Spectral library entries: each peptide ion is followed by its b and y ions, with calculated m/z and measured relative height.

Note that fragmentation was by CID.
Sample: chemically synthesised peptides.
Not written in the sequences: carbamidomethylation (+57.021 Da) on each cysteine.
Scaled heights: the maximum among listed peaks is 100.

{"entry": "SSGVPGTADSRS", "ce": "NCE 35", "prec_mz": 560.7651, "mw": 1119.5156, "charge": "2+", "mass": [232.093, 331.161, 349.183, 395.688, 428.214, 445.222, 464.210, 473.733, 485.235, 508.244, 535.247, 636.295, 693.316, 772.347, 790.369], "rel_int": [5, 25, 3, 28, 2, 1, 2, 2, 3, 9, 2, 2, 2, 4, 100], "assignment": ["b3", "b4", "y3", "y8++", "b5", "y9++", "y4", "y10++", "b6", "b11++", "y5", "y6", "y7", "b9", "y8"]}

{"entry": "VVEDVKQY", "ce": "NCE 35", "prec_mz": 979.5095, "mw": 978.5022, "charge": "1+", "mass": [310.140, 328.187, 438.235, 443.214, 537.303, 542.282, 652.330, 670.377, 781.373, 798.436], "rel_int": [3, 1, 21, 33, 13, 45, 11, 15, 21, 100], "assignment": ["y2", "b3", "y3", "b4", "y4", "b5", "y5", "b6", "y6", "b7"]}

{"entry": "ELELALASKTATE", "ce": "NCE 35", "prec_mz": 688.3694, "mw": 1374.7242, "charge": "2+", "mass": [243.134, 249.108, 318.664, 320.145, 354.182, 372.177, 410.724, 421.193, 446.243, 478.277, 485.261, 502.785, 528.800, 549.288, 556.298, 564.319, 567.306, 614.843, 623.848, 636.320, 669.382, 707.357, 740.419, 820.441, 827.451, 891.478, 955.546, 1004.562, 1056.594, 1127.631, 1133.605, 1228.678], "rel_int": [4, 23, 2, 6, 4, 5, 2, 14, 2, 8, 10, 30, 13, 47, 34, 17, 12, 50, 7, 100, 49, 64, 53, 51, 39, 23, 27, 8, 18, 69, 4, 24], "assignment": ["b2", "y2", "y6++", "y3", "y7++", "b3", "y8++", "y4", "y9++", "b9++", "b4", "y10++", "b10++", "y5", "b5", "b11++", "y11++", "b12++", "y12++", "y6", "b6", "y7", "b7", "y8", "b8", "y9", "b9", "y10", "b10", "b11", "y11", "b12"]}